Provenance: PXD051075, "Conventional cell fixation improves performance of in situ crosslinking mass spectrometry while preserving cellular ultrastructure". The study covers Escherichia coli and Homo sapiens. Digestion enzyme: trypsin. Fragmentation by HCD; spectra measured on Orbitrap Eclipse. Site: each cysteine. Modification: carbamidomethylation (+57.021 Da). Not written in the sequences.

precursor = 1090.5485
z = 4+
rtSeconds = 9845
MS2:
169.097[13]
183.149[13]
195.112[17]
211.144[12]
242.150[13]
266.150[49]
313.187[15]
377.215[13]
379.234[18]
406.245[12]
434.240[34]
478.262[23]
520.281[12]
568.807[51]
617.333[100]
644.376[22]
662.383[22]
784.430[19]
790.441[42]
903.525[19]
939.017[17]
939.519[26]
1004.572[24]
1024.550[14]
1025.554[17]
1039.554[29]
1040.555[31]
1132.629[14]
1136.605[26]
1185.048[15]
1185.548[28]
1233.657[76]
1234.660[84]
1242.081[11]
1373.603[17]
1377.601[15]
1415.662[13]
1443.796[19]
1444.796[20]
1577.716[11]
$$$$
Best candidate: QYATLDVYNPFETREPPPAYEPPAPAPLPPPSAPSLQPSR picked at isotope +1
ID confidence: very low
Runners-up: QYATLDVYN(deam)PFETREPPPAYEPPAPAPLPPPSAPSLQPSR, very low
Deamidation and a 13C precursor both add about 1 Da.
Neutral mass: 4358.165 Da (M+1 peak)
Matched peaks (first sequence): {"y(12)++": 617.333, "y(12) isotope": 1234.660, "y(12)": 1233.657, "y(11)++": 568.807, "int PPA": 266.150, "int PPAPA": 434.240, "y(10) isotope": 1040.555, "y(10)": 1039.554, "y(19)++ isotope": 939.519, "y(11)": 1136.605, "y(14) isotope": 1444.796, "y(14)": 1443.796, "y(7)": 784.430, "int PAPL": 379.234, "y(19)++": 939.017, "y(10)++": 520.281}